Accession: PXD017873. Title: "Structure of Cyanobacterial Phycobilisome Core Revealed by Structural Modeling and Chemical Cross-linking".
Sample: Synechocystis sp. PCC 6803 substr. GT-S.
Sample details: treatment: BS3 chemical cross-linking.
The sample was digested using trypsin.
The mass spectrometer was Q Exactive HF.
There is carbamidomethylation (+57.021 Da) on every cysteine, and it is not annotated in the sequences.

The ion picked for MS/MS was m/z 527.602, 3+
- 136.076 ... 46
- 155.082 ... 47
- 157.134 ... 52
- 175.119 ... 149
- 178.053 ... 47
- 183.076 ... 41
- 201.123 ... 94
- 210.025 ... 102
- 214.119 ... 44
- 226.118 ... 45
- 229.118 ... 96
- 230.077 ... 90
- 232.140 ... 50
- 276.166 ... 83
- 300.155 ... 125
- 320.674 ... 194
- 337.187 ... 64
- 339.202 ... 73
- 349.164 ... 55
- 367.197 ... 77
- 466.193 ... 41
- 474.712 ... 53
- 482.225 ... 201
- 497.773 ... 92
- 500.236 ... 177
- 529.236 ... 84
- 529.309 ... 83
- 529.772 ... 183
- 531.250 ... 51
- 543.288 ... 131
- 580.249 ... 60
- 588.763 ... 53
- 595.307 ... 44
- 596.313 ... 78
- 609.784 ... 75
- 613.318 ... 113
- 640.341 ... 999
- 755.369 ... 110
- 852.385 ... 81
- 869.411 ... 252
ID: EAALDIVNDPN[Ammonia-loss]GITR [0.70]; or another sequence or form [0.30]
Peak assignments:
ion	m/z
y6	640.341
y8	869.411
b5-H2O	482.225
y6^2	320.674
b5	500.236
y1	175.119
y5	543.288
int(ALD)	300.155
b6	613.318
y7	755.369
int(LD)	229.118
int(LD-CO)	201.123
int(ND)	230.077
y2	276.166
y8-NH3	852.385
b4-H2O	367.197
b6-H2O	595.307
int(VN)	214.119
b2-H2O	183.076